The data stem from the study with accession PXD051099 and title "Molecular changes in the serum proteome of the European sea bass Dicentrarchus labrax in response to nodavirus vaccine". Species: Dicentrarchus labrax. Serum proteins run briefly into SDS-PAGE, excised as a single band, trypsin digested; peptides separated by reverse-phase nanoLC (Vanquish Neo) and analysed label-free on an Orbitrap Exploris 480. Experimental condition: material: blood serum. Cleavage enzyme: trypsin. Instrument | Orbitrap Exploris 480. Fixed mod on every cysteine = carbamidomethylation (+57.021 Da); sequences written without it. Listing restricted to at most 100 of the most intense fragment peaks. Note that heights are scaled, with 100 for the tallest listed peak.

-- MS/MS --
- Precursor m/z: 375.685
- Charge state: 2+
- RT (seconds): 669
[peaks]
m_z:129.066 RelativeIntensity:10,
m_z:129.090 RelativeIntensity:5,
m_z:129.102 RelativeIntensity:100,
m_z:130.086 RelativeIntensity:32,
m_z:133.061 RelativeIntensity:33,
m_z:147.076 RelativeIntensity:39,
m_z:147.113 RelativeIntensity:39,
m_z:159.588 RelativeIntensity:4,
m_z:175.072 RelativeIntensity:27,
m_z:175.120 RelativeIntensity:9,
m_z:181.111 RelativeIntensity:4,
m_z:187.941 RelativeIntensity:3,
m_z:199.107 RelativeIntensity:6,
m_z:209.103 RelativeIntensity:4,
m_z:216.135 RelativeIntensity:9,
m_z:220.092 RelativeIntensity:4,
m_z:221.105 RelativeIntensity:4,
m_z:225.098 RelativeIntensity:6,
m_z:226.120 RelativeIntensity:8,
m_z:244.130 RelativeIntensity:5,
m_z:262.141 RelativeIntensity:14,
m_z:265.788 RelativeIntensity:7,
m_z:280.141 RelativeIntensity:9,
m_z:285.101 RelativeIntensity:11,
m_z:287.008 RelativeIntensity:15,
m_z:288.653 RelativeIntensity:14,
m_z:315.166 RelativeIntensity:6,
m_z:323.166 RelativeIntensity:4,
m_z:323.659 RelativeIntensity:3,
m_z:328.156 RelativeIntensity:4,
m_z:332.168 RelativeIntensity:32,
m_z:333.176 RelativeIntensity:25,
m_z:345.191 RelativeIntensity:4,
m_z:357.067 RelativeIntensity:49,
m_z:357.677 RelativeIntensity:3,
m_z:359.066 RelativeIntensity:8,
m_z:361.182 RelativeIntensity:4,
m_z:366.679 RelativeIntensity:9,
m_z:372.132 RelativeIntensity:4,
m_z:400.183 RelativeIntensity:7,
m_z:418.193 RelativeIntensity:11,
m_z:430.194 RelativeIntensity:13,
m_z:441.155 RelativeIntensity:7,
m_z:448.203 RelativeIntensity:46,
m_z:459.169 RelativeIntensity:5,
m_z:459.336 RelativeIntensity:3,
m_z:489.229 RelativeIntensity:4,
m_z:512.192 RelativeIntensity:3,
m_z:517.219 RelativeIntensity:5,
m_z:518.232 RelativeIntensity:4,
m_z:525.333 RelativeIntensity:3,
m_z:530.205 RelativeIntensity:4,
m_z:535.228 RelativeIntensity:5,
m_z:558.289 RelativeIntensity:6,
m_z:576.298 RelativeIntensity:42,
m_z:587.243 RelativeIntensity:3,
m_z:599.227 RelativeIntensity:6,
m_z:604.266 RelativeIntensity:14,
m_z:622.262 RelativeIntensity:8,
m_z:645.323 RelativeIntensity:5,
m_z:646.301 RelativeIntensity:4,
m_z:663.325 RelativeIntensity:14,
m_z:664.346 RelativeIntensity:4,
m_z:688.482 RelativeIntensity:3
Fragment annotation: y1-H2O (129.102), y4 (448.203), y5 (576.298), y1 (147.113), a2 (147.076), y1-NH3 (130.086), y6++ (332.168), b2 (175.072), y3 (333.176), y5++ (288.653), y6 (663.325), y2 (262.141), y4-H2O (430.194), b4 (418.193), p-H2O++ (366.679), internal-SK (216.135), y5-NH3++ (280.141), b4-H2O (400.183), y5-H2O (558.289), y3-H2O (315.166), y2-H2O (244.130), y6-H2O (645.323), y6-NH3 (646.301), y6-H2O++ (323.166), b5 (489.229), y6-NH3++ (323.659)
Likeliest peptide: SSKDADK
Confidence: 99%
Formula: C29H51N9O14; Calculated mass: 749.3555 Da; Share of listed intensity explained: 64%; Bond coverage: 6 of 6; Taxon: Dicentrarchus labrax; Precursor neutral mass: 749.355 Da; Order taken from the database: none